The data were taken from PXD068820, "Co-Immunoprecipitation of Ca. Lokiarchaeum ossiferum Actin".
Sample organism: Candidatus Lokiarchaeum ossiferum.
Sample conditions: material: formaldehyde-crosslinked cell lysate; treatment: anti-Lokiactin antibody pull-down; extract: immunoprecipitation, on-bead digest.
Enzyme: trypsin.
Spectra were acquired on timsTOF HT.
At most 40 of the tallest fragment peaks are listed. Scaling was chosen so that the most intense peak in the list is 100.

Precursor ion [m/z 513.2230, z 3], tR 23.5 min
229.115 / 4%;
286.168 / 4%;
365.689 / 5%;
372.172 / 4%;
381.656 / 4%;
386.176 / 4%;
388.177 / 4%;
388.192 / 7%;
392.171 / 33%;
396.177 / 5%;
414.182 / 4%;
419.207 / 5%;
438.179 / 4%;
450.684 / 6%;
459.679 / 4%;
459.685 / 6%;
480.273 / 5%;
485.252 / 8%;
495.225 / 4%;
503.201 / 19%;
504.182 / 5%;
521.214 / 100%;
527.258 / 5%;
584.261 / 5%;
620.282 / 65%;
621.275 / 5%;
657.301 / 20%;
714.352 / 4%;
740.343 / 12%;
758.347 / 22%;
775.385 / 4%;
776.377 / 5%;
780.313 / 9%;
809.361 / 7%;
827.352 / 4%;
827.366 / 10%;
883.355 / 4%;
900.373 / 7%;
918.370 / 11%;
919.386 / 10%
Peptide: FTHVGDTC(cam)VEC(cam)GR, very high, 99%
Modifications: carbamidomethylation on C8 and carbamidomethylation on C11
Chemical formula: C62H96N20O22S2
Calculated mass: 1536.6449 Da
Bond coverage: 6 of 12
Source protein: Formate dehydrogenase subunit beta (NEF87_000179, A0ABY6HMU2)
Residues: 305-317
Species: Candidatus Lokiarchaeum
Measured neutral mass: 1536.647 Da
Residues the ladder does not order: F1-V4, G5-D6, C11-R13
Fragment annotation:
  381.656 y6-H2O²⁺
  392.171 y3
  450.684 b8-H2O²⁺
  485.252 b4
  503.201 y4-H2O
  504.182 y4-NH3
  521.214 y4
  620.282 y5
  657.301 b6
  740.343 b7-H2O
  758.347 b7
  780.313 y6
  900.373 b8-H2O
  918.370 b8